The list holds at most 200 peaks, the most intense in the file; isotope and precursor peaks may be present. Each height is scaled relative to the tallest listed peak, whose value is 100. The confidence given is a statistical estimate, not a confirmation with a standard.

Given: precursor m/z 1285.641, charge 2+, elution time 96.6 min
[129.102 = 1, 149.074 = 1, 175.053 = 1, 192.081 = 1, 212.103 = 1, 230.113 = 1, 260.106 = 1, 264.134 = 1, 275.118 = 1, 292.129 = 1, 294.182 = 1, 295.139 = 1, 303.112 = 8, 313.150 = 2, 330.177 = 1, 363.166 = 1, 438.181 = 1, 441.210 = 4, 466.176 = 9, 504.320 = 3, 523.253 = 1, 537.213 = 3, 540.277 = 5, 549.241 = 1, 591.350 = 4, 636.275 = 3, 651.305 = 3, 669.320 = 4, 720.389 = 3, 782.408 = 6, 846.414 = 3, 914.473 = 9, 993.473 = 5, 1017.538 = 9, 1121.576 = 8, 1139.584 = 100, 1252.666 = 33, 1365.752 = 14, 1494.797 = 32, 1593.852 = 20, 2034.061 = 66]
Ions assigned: y2 +FK (294.182) | y4 +PI (504.320) | y5 +S (591.350) | y6 +E (720.389) | y8 +GH (914.473) | y10 +PQ (1139.584) | y11 +L (1252.666) | y12 +I (1365.752) | y13 +E (1494.797) | y14 +V (1593.852) | y18 (2034.061) | y18++ (1017.538) | b1 +(+43.01)-M (175.053) | b2 +Q (303.112) | b3 +Y (466.176) | b4 +A (537.213) | y1-H2O (129.102) | y10-H2O (1121.576) | a2 (275.118) | a3 (438.181) | int. PN (212.103) | int. TQ (230.113) | int. QY-CO (264.134) | int. QY (292.129) | int. PNT-H2O (295.139) | int. PNT (313.150) | int. QYA (363.166) | int. PNTQ (441.210) | int. PNTQV (540.277) | int. PQGHE (549.241) | int. PQGHES (636.275) | int. PNTQVE (669.320)
Proposed peptide: (+43.01)-MQYAPNTQVEILPQGHESPIFK
Confidence: 0.85
Could also be: nothing close
PTMs: carbamylation on the N-terminus | Calculated monoisotopic mass: 2569.2635 Da | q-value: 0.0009 | Protein match: Macrophage-capping protein (CAPG, P40121) | Position in protein: 320-341 | Neutral mass: 2569.267 Da | Residues whose order the peaks leave open: P5-Q8, P13-Q14, G15-H16, P19-I20, F21-K22

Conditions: This sample is of Homo sapiens origin. The study asks whether the tumor extracellular matrix directly educates tumor-associated macrophage phenotypes in ovarian cancer omental metastasis. Patient metastatic tissues were decellularized, and their ECM composition was profiled by ECM-focused proteomics; these profiles were grouped into ECM composition groups and related to disease score and immune cell counts. Monocytes were then cultured on the decellularized tissues. Conditions of this sample: clinical group: ovarian cancer metastasis; extract: ECM enrichment, urea solubilization, trypsin digest. Digested with trypsin. The measurements were made on Q Exactive.